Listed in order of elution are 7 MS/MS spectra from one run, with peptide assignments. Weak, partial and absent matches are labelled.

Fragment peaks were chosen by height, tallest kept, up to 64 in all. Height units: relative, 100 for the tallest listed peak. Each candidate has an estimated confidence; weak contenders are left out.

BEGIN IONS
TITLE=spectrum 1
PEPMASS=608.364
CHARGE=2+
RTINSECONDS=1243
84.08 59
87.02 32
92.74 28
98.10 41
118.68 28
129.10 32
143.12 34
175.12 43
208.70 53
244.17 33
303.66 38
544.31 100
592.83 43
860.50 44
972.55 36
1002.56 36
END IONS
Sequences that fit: no peptide assigned

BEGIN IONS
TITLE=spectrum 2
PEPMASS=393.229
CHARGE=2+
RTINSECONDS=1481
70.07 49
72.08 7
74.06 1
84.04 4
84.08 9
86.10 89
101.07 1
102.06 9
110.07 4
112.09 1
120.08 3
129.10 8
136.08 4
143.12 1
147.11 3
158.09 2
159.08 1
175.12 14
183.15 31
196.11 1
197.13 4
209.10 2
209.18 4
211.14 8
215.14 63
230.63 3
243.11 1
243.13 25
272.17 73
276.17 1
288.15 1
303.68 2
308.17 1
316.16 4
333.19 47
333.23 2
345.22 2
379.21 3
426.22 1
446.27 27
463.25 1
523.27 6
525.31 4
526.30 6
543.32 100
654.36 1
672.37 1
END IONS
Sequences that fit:
  LEPIGTR: fairly high, 95%
Peak annotations: y5 = 543.32 | L/I immonium = 86.10 | y5(2+) = 272.17 | a2 = 215.14 | P immonium = 70.07 | y3 = 333.19 | PI-CO internal = 183.15 | y4 = 446.27 | b2 = 243.13 | y1 = 175.12 | E immonium = 102.06 | PI internal = 211.14 | y5-NH3 = 526.30 | y3-NH3 = 316.16 | y5-H2O = 525.31 | E-H2O immonium = 84.04 | y1-NH3 = 158.09 | y2 = 276.17 | T immonium = 74.06 | R-NH3 immonium = 112.09 | y6-H2O = 654.36 | GT internal = 159.08 | y6 = 672.37

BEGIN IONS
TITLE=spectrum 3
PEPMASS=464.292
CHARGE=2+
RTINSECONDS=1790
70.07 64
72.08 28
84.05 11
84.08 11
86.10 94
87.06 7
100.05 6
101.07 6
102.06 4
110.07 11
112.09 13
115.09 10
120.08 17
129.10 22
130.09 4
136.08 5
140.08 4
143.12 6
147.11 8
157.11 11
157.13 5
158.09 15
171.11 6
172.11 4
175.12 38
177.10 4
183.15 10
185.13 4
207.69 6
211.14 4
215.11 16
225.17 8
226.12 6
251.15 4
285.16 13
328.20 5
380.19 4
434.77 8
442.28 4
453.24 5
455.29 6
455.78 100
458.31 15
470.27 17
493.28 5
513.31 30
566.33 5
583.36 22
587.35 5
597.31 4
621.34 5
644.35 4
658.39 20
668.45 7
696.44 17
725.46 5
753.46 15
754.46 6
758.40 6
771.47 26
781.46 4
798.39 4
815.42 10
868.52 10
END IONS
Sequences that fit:
  RLAELLGR: high, 99%
Peak annotations: p-NH3(2+) = 455.78 | L/I immonium = 86.10 | y1 = 175.12 | y7 = 771.47 | b5 = 583.36 | y6 = 658.39 | b4 = 470.27 | b6 = 696.44 | y2-NH3 = 215.11 | b7 = 753.46 | y1-NH3 = 158.09 | y4 = 458.31 | R-NH3 immonium = 112.09 | E-H2O immonium = 84.05 | y1-H2O = 157.11 | a6 = 668.45 | LG internal = 171.11 | LG-CO internal = 143.12 | p-H2O(2+) = 455.29 | y3-NH3 = 328.20 | y5 = 587.35 | b5-NH3 = 566.33 | LA-CO internal = 157.13 | b4-NH3 = 453.24 | a7 = 725.46 | LA internal = 185.13 | E immonium = 102.06

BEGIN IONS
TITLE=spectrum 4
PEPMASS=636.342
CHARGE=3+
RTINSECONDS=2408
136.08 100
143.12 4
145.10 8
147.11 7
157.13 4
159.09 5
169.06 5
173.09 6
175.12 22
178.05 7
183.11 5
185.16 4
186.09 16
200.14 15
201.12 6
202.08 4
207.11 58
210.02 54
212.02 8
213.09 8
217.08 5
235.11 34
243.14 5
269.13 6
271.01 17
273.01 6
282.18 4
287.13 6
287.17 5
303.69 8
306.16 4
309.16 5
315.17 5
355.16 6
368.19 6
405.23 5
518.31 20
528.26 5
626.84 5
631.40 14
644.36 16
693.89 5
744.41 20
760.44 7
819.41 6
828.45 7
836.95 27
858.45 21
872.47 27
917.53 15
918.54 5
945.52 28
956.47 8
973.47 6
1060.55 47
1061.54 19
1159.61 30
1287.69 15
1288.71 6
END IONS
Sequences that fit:
  YAGQTVKVDGQELLVMR: high, 99%
Peak annotations: Y immonium = 136.08 | a2 = 207.11 | y9 = 1060.55 | b2 = 235.11 | y10 = 1159.61 | y8 = 945.52 | y16(2+) = 872.47 | y15(2+) = 836.95 | y1 = 175.12 | y4 = 518.31 | y13(2+) = 744.41 | GQ internal = 186.09 | y11(2+) = 644.36 | y11 = 1287.69 | y5 = 631.40 | y15-NH3(2+) = 828.45 | y6 = 760.44 | GQT internal = 287.13 | TV internal = 201.12 | GQT-H2O internal = 269.13 | y3 = 405.23 | y12(2+) = 693.89 | TV-H2O internal = 183.11 | y2 = 306.16

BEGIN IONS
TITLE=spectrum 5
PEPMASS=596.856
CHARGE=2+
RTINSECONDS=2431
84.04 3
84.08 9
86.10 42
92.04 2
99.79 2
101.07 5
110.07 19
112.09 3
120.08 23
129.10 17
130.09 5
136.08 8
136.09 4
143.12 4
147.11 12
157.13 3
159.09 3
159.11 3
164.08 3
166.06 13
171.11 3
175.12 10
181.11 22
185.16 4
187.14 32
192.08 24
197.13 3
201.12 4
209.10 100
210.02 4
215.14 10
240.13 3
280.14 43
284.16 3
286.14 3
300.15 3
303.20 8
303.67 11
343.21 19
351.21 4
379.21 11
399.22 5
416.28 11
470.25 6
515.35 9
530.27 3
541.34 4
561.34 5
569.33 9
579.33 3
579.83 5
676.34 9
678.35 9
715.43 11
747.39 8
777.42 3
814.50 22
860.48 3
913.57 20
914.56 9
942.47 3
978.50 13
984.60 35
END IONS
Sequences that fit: no reliable match

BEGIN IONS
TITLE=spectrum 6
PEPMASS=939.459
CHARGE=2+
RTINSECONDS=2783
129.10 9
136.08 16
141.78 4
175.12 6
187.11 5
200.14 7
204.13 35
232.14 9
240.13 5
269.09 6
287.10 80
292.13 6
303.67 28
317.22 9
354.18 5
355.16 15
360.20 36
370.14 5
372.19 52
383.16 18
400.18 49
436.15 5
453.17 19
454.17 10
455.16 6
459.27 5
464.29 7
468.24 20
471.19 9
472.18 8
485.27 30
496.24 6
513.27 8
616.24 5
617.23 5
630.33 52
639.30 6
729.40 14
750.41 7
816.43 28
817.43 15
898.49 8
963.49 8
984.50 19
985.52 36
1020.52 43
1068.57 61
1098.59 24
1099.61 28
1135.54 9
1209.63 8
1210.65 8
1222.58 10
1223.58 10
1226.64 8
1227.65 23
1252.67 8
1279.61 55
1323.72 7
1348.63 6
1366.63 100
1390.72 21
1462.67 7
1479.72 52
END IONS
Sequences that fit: no reliable match

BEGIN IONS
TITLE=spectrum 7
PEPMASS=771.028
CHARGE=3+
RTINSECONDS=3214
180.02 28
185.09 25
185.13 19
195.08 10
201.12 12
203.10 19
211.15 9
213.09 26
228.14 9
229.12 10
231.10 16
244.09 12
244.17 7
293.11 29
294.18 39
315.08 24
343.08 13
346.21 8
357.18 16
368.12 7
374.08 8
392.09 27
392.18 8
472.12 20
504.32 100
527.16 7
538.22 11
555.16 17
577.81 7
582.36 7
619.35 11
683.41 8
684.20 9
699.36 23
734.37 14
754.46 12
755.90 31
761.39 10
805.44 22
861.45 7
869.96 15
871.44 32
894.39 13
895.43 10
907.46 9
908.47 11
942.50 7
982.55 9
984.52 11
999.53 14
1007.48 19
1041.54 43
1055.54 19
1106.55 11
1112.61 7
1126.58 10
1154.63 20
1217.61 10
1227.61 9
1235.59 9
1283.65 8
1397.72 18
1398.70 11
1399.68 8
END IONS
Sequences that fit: no reliable match

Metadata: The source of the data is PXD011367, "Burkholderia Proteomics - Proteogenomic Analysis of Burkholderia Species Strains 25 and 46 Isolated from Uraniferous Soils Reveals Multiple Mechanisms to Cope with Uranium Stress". Sample source (organism): Burkholderia sp. H5.7(2011). Cleaved with trypsin. Instrument = Q Exactive.